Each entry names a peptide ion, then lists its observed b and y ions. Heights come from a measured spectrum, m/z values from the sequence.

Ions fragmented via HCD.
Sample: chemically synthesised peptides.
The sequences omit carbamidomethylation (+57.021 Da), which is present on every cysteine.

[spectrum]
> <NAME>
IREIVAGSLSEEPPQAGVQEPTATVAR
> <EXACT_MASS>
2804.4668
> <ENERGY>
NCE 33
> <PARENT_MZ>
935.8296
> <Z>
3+
mz, Relative, Ion
175.119, 1500, y1
246.156, 600, y2
270.192, 300, b2
345.224, 400, y3
358.208, 300, y7^2+
399.235, 400, b3
446.272, 600, y4
512.319, 600, b4
517.309, 400, y5
611.388, 1400, b5
618.357, 400, y6
682.425, 1000, b6
691.370, 200, b13^2+
712.878, 1600, y14^2+
715.410, 7402, y7
739.446, 600, b7
739.896, 200, b14^2+
761.405, 9999, y15^2+
826.478, 1800, b8
839.444, 400, b16^2+
844.452, 2500, y8
867.955, 200, b17^2+
939.562, 1400, b9
972.511, 4699, y9
1026.594, 700, b10
1071.579, 1100, y10
1128.601, 6000, y11
1155.637, 3000, b11
1199.638, 3601, y12
1268.648, 200, y25^2+
1284.679, 9101, b12
1327.696, 700, y13
1381.732, 400, b13
1424.749, 2700, y14
1521.802, 1400, y15

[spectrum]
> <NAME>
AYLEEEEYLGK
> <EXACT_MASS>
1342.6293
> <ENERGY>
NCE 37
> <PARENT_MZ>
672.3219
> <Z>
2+
mz, Relative, Ion
147.113, 1100, y1
204.134, 6000, y2
235.108, 9999, b2
317.218, 4699, y3
348.192, 900, b3
477.234, 200, b4
480.282, 3899, y4
609.324, 1600, y5
738.367, 1700, y6
867.409, 3000, y7
996.452, 3401, y8
1109.536, 2099, y9

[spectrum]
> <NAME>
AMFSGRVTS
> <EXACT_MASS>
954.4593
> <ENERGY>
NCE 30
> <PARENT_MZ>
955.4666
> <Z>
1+
mz, Relative, Ion
203.085, 3000, b2
350.153, 2900, b3
437.185, 1600, b4
519.289, 1800, y5
606.321, 1000, y6
650.308, 9999, b6
749.376, 1999, b7
850.424, 6601, b8

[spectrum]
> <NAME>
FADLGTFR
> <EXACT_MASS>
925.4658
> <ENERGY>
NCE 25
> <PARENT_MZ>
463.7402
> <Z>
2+
mz, Relative, Ion
175.119, 200, y1
219.113, 3401, b2
322.187, 200, y2
334.140, 3501, b3
423.235, 500, y3
447.224, 200, b4
480.257, 5000, y4
593.341, 2900, y5
708.367, 9999, y6
779.405, 3100, y7

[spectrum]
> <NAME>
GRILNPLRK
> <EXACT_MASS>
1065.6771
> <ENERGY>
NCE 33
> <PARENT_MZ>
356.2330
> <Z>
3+
mz, Relative, Ion
147.113, 300, y1
214.130, 8100, b2
257.179, 2600, y4^2+
303.214, 1300, y2
327.214, 6801, b3
416.298, 3701, y3
440.298, 4799, b4
513.351, 9999, y4
554.341, 3300, b5
627.394, 900, y5

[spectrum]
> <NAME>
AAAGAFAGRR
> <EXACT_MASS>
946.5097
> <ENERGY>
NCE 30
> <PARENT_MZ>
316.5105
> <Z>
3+
mz, Relative, Ion
143.081, 3999, b2
175.119, 4699, y1
214.119, 100, b3
230.143, 300, y4^2+
271.140, 300, b4
303.677, 1899, y5^2+
331.220, 100, y2
339.196, 1700, y6^2+
367.706, 6601, y7^2+
388.242, 900, y3
403.225, 9999, y8^2+
438.744, 2900, y9^2+
459.279, 1500, y4
560.283, 300, b7
606.347, 800, y5
677.384, 200, y6
734.406, 400, y7

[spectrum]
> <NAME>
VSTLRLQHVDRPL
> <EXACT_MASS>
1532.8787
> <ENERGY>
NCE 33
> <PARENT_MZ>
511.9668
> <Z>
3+
mz, Relative, Ion
187.108, 600, b2
229.155, 200, y2
368.709, 400, y6^2+
385.256, 800, y3
468.275, 400, b8^2+
500.283, 1000, y4
567.331, 300, y9^2+
599.351, 1100, y5
623.873, 800, y10^2+
674.396, 4299, y11^2+
717.912, 9999, y12^2+
736.410, 500, y6
798.483, 600, b7
864.469, 100, y7

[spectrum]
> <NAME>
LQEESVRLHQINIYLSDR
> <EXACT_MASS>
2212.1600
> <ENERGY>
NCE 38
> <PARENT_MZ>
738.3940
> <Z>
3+
mz, Relative, Ion
175.119, 9999, y1
242.150, 5600, b2
290.146, 600, y2
371.193, 900, b3
377.178, 1200, y3
490.262, 3100, y4
546.793, 1200, b9^2+
610.823, 1700, b10^2+
629.831, 500, y10^2+
653.325, 5200, y5
686.373, 500, y11^2+
724.386, 900, b12^2+
764.423, 900, y12^2+
766.409, 2500, y6
780.928, 200, b13^2+
813.957, 700, y13^2+
842.437, 1400, b7
857.473, 3000, y14^2+
880.452, 5400, y7
921.995, 4399, y15^2+
955.521, 900, b8
986.516, 9398, y16^2+
993.536, 3501, y8
1050.545, 1400, y17^2+
1092.580, 1899, b9
1121.595, 1700, y9
1220.638, 200, b10
1258.654, 700, y10
1371.738, 500, y11

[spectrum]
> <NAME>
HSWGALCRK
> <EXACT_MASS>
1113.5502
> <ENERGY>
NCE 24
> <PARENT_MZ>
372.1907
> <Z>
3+
mz, Relative, Ion
147.113, 1999, y1
225.098, 1777, b2
232.126, 444, y3^2+
270.122, 222, b5^2+
288.668, 3332, y4^2+
303.214, 444, y2
324.187, 1111, y5^2+
352.697, 1555, y6^2+
445.737, 1999, y7^2+
463.245, 9999, y3
468.199, 4887, b4
484.730, 2444, b8^2+
489.253, 6220, y8^2+
539.236, 7997, b5
576.329, 6220, y4
647.366, 1111, y5
704.387, 3776, y6

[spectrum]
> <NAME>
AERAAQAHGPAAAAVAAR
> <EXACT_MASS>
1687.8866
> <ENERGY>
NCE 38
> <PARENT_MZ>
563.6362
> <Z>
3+
mz, Relative, Ion
175.119, 2600, y1
314.164, 800, b6^2+
317.193, 500, y3
349.683, 500, b7^2+
357.188, 600, b3
399.235, 700, y9^2+
416.262, 600, y4
418.212, 2900, b8^2+
446.723, 4099, b9^2+
487.299, 2099, y5
495.249, 1000, b10^2+
496.275, 900, y11^2+
499.262, 800, b5
530.768, 2199, b11^2+
558.336, 3899, y6
566.286, 1200, b12^2+
601.805, 1500, b13^2+
627.321, 4099, b6
629.373, 4699, y7
637.323, 1100, b14^2+
686.858, 400, b15^2+
698.358, 9999, b7
700.410, 3899, y8
797.463, 7900, y9
835.417, 2199, b8
854.484, 9901, y10
892.438, 1400, b9
991.543, 500, y11

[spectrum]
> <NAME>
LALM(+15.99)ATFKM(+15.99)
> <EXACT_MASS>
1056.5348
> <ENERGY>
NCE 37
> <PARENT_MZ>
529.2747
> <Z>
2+
mz, Relative, Ion
166.053, 4899, y1
185.128, 9999, b2
294.148, 7797, y2
298.213, 2300, b3
380.672, 900, y6^2+
437.214, 800, y7^2+
441.217, 4399, y3
445.248, 600, b4
516.285, 700, b5
542.264, 3701, y4
613.301, 7099, y5
760.337, 4199, y6
873.421, 1500, y7
944.458, 1000, y8

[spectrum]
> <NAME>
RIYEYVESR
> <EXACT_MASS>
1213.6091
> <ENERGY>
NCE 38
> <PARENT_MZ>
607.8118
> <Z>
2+
mz, Relative, Ion
175.119, 3200, y1
262.151, 9999, y2
270.192, 300, b2
391.194, 400, y3
433.256, 400, b3
490.262, 500, y4
562.298, 3200, b4
653.325, 2099, y5
725.362, 3401, b5
782.368, 1200, y6
824.430, 1899, b6
945.431, 3798, y7
953.473, 3999, b7
1040.505, 700, b8
1058.515, 3000, y8

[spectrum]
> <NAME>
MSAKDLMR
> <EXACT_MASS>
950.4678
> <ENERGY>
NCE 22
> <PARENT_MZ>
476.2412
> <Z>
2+
mz, Relative, Ion
175.119, 1500, y1
219.080, 2300, b2
290.117, 500, b3
306.159, 300, y2
331.686, 1000, y5^2+
367.205, 5800, y6^2+
410.721, 9999, y7^2+
418.212, 500, b4
419.243, 3100, y3
533.239, 1899, b5
534.270, 4899, y4
646.323, 400, b6
662.365, 2900, y5
733.403, 4099, y6
777.363, 600, b7
820.435, 4199, y7